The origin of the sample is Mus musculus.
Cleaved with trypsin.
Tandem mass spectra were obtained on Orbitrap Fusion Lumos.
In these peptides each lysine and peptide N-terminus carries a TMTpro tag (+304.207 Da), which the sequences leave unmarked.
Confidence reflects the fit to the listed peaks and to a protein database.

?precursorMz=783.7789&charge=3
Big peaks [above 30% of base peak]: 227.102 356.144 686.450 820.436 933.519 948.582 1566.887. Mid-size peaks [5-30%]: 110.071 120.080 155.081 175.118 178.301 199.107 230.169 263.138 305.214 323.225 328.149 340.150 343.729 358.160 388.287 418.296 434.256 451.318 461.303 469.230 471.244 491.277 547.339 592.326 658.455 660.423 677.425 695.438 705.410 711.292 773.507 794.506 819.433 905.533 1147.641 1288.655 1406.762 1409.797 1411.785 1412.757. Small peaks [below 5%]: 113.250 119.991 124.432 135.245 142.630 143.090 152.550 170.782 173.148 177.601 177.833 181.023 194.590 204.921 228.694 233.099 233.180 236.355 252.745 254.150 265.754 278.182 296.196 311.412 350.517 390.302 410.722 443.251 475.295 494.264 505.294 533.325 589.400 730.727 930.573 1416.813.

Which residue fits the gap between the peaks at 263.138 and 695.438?
Spacing 432.300 -> lysine (K) with a TMTpro tag, residue mass 432.302.

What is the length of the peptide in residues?
A total of 16 residues.

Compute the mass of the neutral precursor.
Neutral mass = 3 × (m/z − 1.00728) = 2348.315 Da.

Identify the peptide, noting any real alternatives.
ADTLDLPEELPGVKPF
How sure: very strong, 99%

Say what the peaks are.
120.080 immonium F, 254.150 PGV internal, 263.138 y2, 305.214 tag ion, 356.144 PEE internal, 443.251 TLDL internal, 469.230 LPEE internal, 491.277 b2, 589.400 GVK internal, 592.326 b3, 677.425 y3-H2O, 686.450 PGVK internal, 695.438 y3, 705.410 b4, 794.506 y4, 820.436 b5, 933.519 b6, 948.582 y6, 1288.655 b9, 1416.813 y10

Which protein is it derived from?
Methylmalonyl-CoA mutase, mitochondrial (Mmut, P16332), residues 74 to 89.

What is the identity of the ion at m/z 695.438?
The m/z 695.438 peak is y3, meaning the last 3 residues (KPF), charge 1+.

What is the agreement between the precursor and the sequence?
The computed m/z is 783.7781; the error is therefore +1.0 ppm.